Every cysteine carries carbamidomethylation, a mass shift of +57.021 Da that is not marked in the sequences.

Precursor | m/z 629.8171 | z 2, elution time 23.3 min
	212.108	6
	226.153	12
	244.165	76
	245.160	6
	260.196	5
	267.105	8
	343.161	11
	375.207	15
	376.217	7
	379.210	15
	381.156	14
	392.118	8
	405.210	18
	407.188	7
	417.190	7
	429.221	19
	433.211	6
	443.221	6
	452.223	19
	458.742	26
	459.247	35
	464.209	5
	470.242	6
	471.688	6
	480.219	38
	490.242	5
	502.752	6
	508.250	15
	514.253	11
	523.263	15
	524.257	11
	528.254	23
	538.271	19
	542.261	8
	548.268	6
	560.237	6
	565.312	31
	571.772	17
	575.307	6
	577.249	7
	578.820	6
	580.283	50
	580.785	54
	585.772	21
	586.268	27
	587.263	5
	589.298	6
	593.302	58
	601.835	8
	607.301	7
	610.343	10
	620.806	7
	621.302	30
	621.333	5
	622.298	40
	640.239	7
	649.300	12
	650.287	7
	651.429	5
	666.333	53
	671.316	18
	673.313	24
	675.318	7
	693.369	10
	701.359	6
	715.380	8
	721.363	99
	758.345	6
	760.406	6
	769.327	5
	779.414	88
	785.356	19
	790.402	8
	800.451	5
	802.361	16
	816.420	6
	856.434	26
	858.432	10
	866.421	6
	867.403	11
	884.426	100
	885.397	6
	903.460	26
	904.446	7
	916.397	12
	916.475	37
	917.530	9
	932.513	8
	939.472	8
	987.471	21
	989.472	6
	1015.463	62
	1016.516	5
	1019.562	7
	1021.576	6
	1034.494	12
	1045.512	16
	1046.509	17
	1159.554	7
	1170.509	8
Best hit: VNEHLQYMPK (0.99)
Explained intensity: 63%; Bonds covered: 8 of 9; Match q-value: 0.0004; Observed mass: 1257.620 Da; Order taken from the database: P9-K10
What each peak is: 226.15 y2-18 | 244.17 y2 | 343.16 b3 | 375.21 y3 | 379.21 HLQ internal | 405.21 LQY internal | 452.22 a4 | 458.74 y7(2+) | 480.22 b4 | 508.25 EHLQ internal | 514.25 y8-18(2+) | 523.26 y8(2+) | 538.27 y4 | 565.31 a5 | 571.77 y9-17(2+) | 580.28 y9(2+) | 580.79 y9(2+) iso1 | 593.30 b5 | 620.81 p-18(2+) | 621.30 p-17(2+) | 649.30 y5-17 | 666.33 y5 | 693.37 a6 | 721.36 b6 | 779.41 y6 | 856.43 a7 | 866.42 b7-18 | 867.40 b7-17 | 884.43 b7 | 916.48 y7 | 987.47 a8 | 1015.46 b8 | 1045.51 y8 | 1046.51 y8 iso1 | 1159.55 y9

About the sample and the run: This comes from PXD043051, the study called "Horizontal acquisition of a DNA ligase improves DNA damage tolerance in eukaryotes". Sample organism: Adineta vaga. Conditions of this sample: material: whole animal soluble protein extract. The proteins were cleaved with trypsin. Instrument for these spectra: timsTOF Pro.